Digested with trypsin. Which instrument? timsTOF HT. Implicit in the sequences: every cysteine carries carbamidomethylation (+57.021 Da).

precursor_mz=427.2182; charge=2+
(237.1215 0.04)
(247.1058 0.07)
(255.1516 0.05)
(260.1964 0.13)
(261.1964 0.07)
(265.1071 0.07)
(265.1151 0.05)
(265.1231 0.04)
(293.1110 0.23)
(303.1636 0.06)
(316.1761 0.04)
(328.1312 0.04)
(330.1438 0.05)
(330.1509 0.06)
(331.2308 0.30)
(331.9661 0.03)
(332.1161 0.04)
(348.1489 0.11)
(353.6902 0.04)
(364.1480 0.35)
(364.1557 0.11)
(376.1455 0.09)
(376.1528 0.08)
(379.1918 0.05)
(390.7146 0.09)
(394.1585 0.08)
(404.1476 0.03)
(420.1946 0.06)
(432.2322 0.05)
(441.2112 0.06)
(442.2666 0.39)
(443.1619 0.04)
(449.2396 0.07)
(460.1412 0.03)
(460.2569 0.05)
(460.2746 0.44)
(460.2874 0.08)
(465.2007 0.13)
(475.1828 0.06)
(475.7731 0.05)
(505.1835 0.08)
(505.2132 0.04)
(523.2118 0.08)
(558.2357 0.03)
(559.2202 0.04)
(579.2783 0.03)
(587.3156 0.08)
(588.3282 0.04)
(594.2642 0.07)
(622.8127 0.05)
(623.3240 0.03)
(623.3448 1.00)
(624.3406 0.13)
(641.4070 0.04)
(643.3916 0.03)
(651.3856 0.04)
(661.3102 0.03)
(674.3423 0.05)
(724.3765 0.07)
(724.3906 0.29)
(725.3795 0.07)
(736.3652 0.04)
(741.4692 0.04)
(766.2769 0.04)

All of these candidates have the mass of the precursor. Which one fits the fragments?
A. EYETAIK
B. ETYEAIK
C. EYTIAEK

Option: B; peptide: ETYEAIK. Matching the b and y ions to the spectrum gives 5 for A, 7 for B and 4 for C.

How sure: fairly confident
Fragment annotation:
260.1964 → y2
331.2308 → y3
460.2746 → y4
623.3448 → y5
724.3906 → y6
394.1585 → b3
523.2118 → b4
442.2666 → y4-H2O
303.1636 → y5-H2O²⁺
353.6902 → y6-H2O²⁺
376.1528 → b3-H2O
505.1835 → b4-H2O
293.1110 → internal-YE
364.1480 → internal-YEA
465.2007 → internal-TYEA